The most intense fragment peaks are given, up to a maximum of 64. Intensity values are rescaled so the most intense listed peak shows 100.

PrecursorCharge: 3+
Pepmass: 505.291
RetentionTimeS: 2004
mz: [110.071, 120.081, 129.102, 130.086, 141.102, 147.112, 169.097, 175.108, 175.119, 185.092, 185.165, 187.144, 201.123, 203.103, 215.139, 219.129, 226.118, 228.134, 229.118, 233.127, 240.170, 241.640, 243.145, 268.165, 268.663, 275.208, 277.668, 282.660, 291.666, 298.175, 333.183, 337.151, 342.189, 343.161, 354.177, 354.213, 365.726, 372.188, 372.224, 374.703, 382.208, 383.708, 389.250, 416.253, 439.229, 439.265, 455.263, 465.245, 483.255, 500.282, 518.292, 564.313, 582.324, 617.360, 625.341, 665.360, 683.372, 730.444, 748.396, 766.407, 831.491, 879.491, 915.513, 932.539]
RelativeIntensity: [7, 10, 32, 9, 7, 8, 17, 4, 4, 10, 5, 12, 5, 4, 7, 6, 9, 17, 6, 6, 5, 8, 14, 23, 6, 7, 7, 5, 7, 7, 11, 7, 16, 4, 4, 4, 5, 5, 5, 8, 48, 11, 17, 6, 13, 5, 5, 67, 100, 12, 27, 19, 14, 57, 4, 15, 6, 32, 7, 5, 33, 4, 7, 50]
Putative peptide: ENPLKTSLELITR [75%] or ENPLKTSLLEITR [15%]
Observed mass: 1512.851 Da
Marked peaks, assuming the first:
175.12,y1
282.66,b5-H2O^2+
291.67,b5^2+
333.18,b6-H2O^2+
342.19,b6^2+
372.22,y3-NH3
389.25,y3
416.25,y7^2+
564.31,b5-H2O
582.32,b5
665.36,b6-H2O
683.37,b6
831.49,y7
915.51,y8-NH3
932.54,y8

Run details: The sample derives from Homo sapiens. Conditions of this sample: material: right atrium biopsy; clinical group: mitral valve regurgitation; fraction: 6. Cleavage enzyme: trypsin. MS/MS on Q Exactive, fragmentation by HCD.